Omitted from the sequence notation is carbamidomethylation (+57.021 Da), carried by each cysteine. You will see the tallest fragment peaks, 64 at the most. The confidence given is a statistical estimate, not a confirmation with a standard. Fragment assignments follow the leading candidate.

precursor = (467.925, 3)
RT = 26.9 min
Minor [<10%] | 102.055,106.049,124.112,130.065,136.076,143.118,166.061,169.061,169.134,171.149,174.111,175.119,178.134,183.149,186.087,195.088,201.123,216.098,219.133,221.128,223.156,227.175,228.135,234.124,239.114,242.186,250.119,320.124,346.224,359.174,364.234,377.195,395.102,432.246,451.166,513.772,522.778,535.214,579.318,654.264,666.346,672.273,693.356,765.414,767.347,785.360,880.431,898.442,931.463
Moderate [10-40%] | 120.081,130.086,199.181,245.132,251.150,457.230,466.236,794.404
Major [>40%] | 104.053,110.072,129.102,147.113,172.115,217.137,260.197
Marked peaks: 104.053 -> imm. M, 110.072 -> imm. H, 120.081 -> imm. F, 129.102 -> y1-H2O, 130.086 -> y1-NH3, 147.113 -> y1, 199.181 -> internal-II-CO, 216.098 -> internal-TN, 217.137 -> a2, 223.156 -> internal-LH-CO, 227.175 -> internal-II, 239.114 -> internal-HT, 242.186 -> y2-H2O, 245.132 -> b2, 251.150 -> internal-LH, 260.197 -> y2, 320.124 -> internal-FGD, 364.234 -> internal-ILH, 432.246 -> y4, 457.230 -> y8-H2O++, 466.236 -> y8++, 513.772 -> y9-H2O++, 522.778 -> y9++, 579.318 -> y5, 693.356 -> y6, 794.404 -> y7, 931.463 -> y8
Leading candidate: MIILHTNFGDIK (prob. 99%)
Formula: C64H104N16O17S
Matched intensity: 76%
Cleavages seen: 9 of 11
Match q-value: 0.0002
Observed mass: 1400.753 Da

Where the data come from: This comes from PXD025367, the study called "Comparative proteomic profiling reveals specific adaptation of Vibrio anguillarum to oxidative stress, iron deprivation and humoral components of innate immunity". Derived from Vibrio anguillarum. The enzyme used for digestion was trypsin. Instrument used: Q Exactive. Fragmentation used: HCD.